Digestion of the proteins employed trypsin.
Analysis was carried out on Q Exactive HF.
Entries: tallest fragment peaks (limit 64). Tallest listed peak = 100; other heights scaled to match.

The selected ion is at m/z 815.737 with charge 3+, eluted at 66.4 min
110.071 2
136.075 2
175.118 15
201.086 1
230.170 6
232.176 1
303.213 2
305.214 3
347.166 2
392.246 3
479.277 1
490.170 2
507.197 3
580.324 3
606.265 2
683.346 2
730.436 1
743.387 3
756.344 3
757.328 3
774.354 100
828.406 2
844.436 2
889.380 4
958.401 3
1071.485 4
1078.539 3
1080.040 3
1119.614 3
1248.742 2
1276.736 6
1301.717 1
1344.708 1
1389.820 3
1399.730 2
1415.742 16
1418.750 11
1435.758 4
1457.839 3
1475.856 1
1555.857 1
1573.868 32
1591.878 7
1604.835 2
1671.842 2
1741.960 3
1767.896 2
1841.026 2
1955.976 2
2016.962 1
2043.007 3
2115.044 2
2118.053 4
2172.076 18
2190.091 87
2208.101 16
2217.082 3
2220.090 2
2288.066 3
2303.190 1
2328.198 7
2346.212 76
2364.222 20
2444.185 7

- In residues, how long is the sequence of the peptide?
  It has 16 residues.

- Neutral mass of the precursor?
  A neutral mass of 2444.189 Da follows from (m/z − 1.00728) × 3.

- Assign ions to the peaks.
  175.118 → y(1)
347.166 → y(3)
507.197 → y(4)
606.265 → y(5)
774.354 → y(7)
889.380 → y(8)
392.246 → b(1)
479.277 → b(2)
580.324 → b(3)
743.387 → b(4)
844.436 → b(5)
1276.736 → b(6)
1389.820 → b(7)
1671.842 → b(9)
1078.539 → b(14)²⁺
490.170 → y(4)-NH3
756.344 → y(7)-H2O
757.328 → y(7)-NH3
958.401 → y(9)-H3PO4
1071.485 → y(10)-H3PO4
1604.835 → y(12)-H3PO4
1767.896 → y(13)-H3PO4
1955.976 → y(15)-H3PO4
1573.868 → b(9)-H3PO4
1741.960 → b(11)-H3PO4
1841.026 → b(12)-H3PO4
1248.742 → a(6)
136.075 → imm. Y
305.214 → cleaved tag

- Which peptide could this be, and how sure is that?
  (+304.21)-SSTYTK(+304.21)LS(+79.97)DPAVC(+57.02)GDR
Match probability: 99%